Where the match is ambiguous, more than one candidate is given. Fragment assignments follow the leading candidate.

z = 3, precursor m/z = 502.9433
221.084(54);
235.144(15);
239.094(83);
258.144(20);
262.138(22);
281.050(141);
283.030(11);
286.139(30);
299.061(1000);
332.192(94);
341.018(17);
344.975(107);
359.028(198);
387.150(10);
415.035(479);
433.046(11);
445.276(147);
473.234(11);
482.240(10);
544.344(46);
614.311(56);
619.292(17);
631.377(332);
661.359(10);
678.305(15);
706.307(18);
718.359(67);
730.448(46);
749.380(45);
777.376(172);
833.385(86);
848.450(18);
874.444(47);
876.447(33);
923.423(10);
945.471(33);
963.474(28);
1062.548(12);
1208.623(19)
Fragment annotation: 631.377 is y_6; 777.376 is b_6; 445.276 is y_4; 332.192 is y_3; 614.311 is b_5; 544.344 is y_5; 730.448 is y_7; 749.380 is a_6; 876.447 is b_7; 945.471 is b_8-H2O; 963.474 is b_8; 258.144 is y_2-NH3; 1208.623 is y_10; 848.450 is a_7; 1062.548 is b_9; 473.234 is b_8-H2O²⁺; 482.240 is b_8²⁺; 387.150 is int AEE(+57.02)
ID: VKAEE(+57.02)YVSVLGQK
Match confidence: 35%
Close rivals: VKAE(+57.02)EYVSVLGQK (30%); (+57.02)-VKAEEYVSVLGQK (5%); something else (30%)
Observed mass: 1505.808 Da

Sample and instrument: Biological source: Flavobacterium johnsoniae. Conditions of this sample: strain: CJ1827 (streptomycin-resistant derivative of ATCC 17061); material: cell lysate; medium: Casitone Yeast Extract (CYE); extract: anti-GFP co-immunoprecipitation after DSSO cross-linking. The enzyme used for digestion was trypsin. The peptides were measured on Q Exactive Plus. These are deconvoluted peaks, so an ion of higher charge, the precursor included, can appear at its 1+ m/z.